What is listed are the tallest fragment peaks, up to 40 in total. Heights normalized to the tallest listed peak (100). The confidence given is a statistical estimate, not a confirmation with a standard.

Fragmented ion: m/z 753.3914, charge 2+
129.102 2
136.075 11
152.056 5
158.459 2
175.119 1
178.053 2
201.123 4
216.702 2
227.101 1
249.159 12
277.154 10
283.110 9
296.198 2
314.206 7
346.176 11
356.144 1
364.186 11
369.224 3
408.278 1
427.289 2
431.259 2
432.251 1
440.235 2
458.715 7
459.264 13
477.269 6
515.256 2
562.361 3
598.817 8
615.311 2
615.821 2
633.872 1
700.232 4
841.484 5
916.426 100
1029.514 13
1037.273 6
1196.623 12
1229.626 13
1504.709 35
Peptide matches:
  YLSLLPYTDRHQ (prob. 90%)
Molecular formula: C69H104N18O20
Calculated monoisotopic mass: 1504.7674 Da
Precursor mass error: +0.5 ppm
Matched intensity: 68%
Observed mass: 1504.768 Da
Identified fragments: y3 = 440.24 | y7 = 916.43 | y7²⁺ = 458.72 | y8 = 1029.51 | y8²⁺ = 515.26 | y10 = 1229.63 | y10²⁺ = 615.31 | b2 = 277.15 | b3 = 364.19 | b4 = 477.27 | b3-H2O = 346.18 | b4-H2O = 459.26 | a2 = 249.16 | int LS = 201.12 | int LSL-H2O = 296.20 | int LSL = 314.21 | int LSLL = 427.29 | immonium Y = 136.08

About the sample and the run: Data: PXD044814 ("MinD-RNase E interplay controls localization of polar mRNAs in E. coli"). The sample was taken from Escherichia coli. Conditions of this sample: strain: chi1488 (minicell-producing); material: minicells (cell poles); extract: anti-GFP pull-down of MS2-GFP-bound RNA, on-bead tryptic digest. Proteins were cut into peptides with trypsin. Data were collected on Q Exactive Plus. The software merged each recognised isotope cluster into one peak at charge 1.